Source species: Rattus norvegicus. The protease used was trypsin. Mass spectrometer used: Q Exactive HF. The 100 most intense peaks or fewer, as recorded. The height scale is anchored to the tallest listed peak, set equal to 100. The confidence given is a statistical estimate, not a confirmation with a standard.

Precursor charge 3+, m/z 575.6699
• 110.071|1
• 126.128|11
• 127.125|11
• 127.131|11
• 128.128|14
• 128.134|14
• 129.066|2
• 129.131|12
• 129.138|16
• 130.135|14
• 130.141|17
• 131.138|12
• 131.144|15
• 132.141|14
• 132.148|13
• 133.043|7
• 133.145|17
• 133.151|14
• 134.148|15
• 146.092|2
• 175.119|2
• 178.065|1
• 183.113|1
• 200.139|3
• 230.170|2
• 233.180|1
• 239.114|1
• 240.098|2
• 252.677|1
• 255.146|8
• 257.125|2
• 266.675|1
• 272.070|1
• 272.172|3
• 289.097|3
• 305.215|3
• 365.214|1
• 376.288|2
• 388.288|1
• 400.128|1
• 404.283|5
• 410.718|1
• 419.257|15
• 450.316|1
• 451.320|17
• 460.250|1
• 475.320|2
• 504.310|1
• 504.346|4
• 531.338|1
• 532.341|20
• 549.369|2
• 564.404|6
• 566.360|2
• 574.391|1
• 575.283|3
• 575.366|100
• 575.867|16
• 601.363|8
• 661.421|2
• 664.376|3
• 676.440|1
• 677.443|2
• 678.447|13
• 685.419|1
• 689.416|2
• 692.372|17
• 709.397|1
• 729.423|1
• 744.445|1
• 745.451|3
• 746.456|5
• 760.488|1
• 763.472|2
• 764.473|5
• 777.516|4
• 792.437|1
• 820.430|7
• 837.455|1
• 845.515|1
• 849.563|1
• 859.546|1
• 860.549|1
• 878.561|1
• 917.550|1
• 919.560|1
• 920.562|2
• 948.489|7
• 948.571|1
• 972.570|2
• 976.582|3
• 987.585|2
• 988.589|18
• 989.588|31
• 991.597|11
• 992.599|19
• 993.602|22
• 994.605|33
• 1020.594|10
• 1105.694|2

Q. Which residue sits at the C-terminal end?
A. Lysine, written K.

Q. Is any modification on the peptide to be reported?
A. Yes (a TMTpro tag on the N-terminus, carbamidomethylation on C3 and a TMTpro tag on K9).

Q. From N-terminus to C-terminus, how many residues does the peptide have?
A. A total of 9 residues.

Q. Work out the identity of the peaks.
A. 126.128 -> reporter ion | 127.125 -> reporter ion | 127.131 -> reporter ion | 128.128 -> reporter ion | 128.134 -> reporter ion | 129.131 -> reporter ion | 129.138 -> reporter ion | 130.135 -> reporter ion | 130.141 -> reporter ion | 131.138 -> reporter ion | 131.144 -> reporter ion | 132.141 -> reporter ion | 132.148 -> reporter ion | 133.043 -> immonium C(cam) | 133.145 -> reporter ion | 133.151 -> reporter ion | 134.148 -> reporter ion | 305.215 -> intact tag | 419.257 -> b(1) | 451.320 -> y(1) | 504.346 -> a(2) | 532.341 -> b(2) | 564.404 -> y(2) | 661.421 -> y(3)-NH3 | 664.376 -> a(3) | 678.447 -> y(3) | 692.372 -> b(3) | 760.488 -> y(4)-NH3 | 777.516 -> y(4) | 792.437 -> a(4) | 820.430 -> b(4) | 948.489 -> b(5)

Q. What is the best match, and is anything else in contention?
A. [+304.2071]-NIC[+57.0215]QQVNIK[+304.2071]
Probability: 99%